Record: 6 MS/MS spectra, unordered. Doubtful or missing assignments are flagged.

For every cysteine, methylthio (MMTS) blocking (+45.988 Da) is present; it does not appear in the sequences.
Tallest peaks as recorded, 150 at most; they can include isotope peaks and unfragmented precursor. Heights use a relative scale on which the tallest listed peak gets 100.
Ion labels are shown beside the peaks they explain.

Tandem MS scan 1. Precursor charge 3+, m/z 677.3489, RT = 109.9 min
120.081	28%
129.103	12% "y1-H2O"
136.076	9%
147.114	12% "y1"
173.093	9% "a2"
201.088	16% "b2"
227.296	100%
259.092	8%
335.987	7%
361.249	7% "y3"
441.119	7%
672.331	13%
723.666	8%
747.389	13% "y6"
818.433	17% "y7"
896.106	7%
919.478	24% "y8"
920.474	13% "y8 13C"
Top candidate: AENAQLEELLTAEQELTK
Confidence: 90%
Modifications: none; Mass error: +1.6 ppm; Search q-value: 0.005

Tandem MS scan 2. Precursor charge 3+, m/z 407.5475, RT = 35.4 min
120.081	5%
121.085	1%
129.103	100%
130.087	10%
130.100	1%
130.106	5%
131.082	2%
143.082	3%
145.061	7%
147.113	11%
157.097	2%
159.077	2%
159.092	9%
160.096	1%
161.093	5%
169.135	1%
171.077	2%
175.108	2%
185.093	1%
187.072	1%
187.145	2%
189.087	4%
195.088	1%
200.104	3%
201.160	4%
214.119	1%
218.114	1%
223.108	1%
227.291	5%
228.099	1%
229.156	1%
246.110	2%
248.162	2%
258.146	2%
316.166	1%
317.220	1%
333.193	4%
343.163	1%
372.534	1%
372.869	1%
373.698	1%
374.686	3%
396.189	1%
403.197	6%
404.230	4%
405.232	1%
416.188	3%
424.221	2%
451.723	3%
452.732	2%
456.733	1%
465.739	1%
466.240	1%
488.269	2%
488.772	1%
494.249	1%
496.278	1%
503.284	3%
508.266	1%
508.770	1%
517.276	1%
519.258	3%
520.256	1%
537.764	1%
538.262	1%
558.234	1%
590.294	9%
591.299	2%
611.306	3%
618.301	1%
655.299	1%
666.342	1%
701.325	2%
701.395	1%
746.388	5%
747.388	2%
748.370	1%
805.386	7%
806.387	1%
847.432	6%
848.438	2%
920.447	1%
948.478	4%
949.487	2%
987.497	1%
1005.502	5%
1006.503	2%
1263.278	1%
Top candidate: unknown

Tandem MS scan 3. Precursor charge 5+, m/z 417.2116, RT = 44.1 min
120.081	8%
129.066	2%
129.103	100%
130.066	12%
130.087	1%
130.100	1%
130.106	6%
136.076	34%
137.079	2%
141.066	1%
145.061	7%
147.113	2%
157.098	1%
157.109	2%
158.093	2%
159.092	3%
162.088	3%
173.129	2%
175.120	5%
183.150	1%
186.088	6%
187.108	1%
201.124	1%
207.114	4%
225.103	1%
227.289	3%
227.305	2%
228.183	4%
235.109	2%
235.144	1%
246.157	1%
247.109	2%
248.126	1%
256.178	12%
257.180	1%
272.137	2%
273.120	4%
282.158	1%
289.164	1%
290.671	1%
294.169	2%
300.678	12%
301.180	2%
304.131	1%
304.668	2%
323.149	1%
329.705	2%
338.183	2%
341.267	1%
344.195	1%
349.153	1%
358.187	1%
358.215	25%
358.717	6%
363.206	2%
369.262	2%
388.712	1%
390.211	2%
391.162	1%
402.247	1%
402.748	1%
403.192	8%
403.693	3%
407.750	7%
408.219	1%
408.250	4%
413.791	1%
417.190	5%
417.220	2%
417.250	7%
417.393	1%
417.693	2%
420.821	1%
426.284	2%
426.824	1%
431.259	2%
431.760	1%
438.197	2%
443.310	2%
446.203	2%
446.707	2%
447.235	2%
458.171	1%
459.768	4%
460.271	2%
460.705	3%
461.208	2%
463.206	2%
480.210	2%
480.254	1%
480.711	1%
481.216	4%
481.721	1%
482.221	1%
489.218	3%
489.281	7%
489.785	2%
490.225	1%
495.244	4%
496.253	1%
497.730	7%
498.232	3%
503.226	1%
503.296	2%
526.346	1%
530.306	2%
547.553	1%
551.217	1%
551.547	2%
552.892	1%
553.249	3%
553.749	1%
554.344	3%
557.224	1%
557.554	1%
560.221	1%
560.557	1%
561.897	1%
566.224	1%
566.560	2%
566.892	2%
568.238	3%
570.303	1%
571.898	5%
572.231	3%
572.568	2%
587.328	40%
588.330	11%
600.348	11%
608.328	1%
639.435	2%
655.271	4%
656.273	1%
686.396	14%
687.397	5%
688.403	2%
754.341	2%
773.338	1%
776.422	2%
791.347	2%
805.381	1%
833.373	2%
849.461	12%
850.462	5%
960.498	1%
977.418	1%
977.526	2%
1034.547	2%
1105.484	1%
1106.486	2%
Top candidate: none found

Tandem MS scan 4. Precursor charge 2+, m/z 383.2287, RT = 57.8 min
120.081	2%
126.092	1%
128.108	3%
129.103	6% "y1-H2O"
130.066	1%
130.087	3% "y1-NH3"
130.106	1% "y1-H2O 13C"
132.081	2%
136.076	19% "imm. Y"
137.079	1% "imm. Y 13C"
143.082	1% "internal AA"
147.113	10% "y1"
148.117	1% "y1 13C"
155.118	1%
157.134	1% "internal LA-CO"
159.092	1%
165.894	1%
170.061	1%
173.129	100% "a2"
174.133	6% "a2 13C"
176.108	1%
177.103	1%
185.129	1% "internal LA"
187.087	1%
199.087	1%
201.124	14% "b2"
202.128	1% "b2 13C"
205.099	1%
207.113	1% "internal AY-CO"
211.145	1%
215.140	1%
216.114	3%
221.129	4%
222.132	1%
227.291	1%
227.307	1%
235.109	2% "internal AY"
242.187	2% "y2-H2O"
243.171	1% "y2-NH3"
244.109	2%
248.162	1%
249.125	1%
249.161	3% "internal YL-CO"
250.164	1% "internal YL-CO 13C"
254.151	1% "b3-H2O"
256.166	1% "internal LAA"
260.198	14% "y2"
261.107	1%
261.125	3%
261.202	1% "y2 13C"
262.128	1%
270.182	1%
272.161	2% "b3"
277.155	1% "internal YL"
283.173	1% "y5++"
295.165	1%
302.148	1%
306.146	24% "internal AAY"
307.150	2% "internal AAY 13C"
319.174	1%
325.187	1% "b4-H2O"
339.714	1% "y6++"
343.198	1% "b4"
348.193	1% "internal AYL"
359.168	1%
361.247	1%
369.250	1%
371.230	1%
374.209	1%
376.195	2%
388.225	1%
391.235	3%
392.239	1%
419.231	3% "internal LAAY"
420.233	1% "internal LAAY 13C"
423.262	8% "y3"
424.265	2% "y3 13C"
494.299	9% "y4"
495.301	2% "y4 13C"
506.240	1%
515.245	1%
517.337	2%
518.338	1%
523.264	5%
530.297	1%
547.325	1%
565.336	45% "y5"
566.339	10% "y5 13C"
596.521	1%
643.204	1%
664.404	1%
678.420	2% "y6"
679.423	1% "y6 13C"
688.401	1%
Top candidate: SLAAYLK
Confidence: 70%
Not ruled out: SLAAYIK - 25%

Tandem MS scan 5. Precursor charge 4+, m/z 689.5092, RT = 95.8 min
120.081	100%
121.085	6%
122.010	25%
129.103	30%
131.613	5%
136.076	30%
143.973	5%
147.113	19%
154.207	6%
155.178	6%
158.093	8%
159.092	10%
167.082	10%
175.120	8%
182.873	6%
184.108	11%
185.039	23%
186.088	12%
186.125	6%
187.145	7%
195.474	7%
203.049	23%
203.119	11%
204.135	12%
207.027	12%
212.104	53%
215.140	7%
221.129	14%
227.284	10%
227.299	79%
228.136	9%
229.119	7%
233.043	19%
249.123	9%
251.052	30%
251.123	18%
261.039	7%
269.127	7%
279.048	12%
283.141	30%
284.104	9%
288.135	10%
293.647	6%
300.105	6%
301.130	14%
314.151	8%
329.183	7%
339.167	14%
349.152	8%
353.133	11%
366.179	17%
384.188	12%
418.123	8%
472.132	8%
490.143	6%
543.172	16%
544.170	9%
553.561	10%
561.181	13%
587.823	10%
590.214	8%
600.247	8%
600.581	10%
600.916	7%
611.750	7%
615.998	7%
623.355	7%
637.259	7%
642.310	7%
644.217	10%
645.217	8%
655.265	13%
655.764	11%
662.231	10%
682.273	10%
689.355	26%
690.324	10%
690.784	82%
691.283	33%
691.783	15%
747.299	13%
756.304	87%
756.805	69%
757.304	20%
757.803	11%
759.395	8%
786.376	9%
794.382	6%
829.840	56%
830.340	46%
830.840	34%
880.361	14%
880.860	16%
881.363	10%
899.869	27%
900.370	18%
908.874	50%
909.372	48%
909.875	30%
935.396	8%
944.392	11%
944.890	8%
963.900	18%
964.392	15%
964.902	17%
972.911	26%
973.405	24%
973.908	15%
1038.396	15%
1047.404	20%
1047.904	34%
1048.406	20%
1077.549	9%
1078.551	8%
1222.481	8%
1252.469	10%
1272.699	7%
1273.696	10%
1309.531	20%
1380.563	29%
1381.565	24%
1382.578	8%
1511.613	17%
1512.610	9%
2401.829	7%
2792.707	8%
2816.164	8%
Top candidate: no reliable match

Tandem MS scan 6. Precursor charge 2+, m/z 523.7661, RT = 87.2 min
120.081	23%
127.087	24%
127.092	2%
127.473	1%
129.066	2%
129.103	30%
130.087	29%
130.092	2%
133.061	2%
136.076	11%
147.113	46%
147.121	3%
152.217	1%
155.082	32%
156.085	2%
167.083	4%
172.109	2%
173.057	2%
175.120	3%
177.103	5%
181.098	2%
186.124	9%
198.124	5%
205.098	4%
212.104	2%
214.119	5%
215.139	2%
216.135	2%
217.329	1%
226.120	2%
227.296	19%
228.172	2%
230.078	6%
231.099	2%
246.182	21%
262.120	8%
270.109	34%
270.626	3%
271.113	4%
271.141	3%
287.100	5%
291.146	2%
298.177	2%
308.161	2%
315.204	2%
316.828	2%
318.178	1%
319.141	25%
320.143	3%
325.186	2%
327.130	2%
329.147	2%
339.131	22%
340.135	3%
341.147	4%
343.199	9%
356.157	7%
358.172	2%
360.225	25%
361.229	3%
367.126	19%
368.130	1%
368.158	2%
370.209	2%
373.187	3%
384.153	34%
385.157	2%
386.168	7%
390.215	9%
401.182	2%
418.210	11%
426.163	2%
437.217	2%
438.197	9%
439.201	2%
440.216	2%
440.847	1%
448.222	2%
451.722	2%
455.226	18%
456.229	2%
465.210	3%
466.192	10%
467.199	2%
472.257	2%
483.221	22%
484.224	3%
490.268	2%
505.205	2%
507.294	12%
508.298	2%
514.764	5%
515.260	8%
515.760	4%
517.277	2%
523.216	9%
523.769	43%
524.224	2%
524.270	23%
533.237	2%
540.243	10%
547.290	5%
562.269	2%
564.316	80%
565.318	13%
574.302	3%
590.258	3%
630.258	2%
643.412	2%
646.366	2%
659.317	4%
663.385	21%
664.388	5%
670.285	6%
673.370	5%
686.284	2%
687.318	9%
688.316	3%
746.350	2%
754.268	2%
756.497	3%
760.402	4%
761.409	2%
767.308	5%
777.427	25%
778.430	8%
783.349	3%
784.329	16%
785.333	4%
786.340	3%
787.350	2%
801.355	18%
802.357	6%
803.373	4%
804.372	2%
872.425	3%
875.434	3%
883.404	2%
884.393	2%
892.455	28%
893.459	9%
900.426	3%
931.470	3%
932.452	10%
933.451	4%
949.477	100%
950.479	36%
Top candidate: no reliable match

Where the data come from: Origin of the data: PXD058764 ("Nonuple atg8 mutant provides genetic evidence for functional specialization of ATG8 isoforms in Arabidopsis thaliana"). Material from Arabidopsis thaliana was analysed. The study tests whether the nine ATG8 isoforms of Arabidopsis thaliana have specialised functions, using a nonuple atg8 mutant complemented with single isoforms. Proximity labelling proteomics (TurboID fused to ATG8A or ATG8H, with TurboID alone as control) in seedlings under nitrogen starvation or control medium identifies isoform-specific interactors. The sample: strain: Col-0; material: seedlings, 7-day-old; extract: streptavidin pull-down of biotinylated proteins, on-bead trypsin digest. The proteins underwent trypsin digestion. Setup: Orbitrap Exploris 480, HCD.